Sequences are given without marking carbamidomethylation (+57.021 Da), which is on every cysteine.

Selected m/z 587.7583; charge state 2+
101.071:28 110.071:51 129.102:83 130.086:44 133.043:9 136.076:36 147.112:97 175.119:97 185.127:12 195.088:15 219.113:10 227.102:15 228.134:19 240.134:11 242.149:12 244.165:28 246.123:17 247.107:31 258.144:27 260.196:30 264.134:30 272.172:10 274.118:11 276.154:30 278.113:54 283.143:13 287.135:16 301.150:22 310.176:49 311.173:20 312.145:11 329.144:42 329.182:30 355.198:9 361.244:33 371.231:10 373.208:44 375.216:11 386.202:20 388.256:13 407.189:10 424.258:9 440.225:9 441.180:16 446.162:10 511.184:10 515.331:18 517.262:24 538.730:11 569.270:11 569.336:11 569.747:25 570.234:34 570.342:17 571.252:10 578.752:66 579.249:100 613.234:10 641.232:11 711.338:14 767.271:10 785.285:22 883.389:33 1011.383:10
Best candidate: QYGDGHGSPEK
Match probability: 99%
Runners-up: none in contention
PTMs: none
Calculated mass: 1173.5051 Da
Cleavages seen: 6 of 10
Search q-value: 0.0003
Measured neutral mass: 1173.502 Da
Specificity: one end was not made by the enzyme
Residues the ladder does not order: Q1-Y2, G3-D4, G5-H6, G7-S8
Matched peaks:
a1	101.07
Imm-H	110.07
y1-H2O	129.10
y1-NH3	130.09
Imm-Y	136.08
y1	147.11
internal GH	195.09
internal PE	227.10
y2-H2O	258.14
a2	264.13
b2-H2O	274.12
y2	276.15
y3-H2O	355.20
y3	373.21
b9-H2O²⁺	441.18
b4-H2O	446.16
y5	517.26
prec-H2O²⁺	578.75
prec-NH3²⁺	579.25
b6-NH3	641.23
y7	711.34
b8-NH3	785.29
y9	883.39
b10-NH3	1011.38

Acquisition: Species of origin: Arabidopsis thaliana. Sample conditions: material: anthers; time: flower stage 12-15; genotype: wild type; extract: anti-FLAG immunoprecipitation. enzyme=trypsin. Mass spectrometer: LTQ. Fragmentation method: HCD.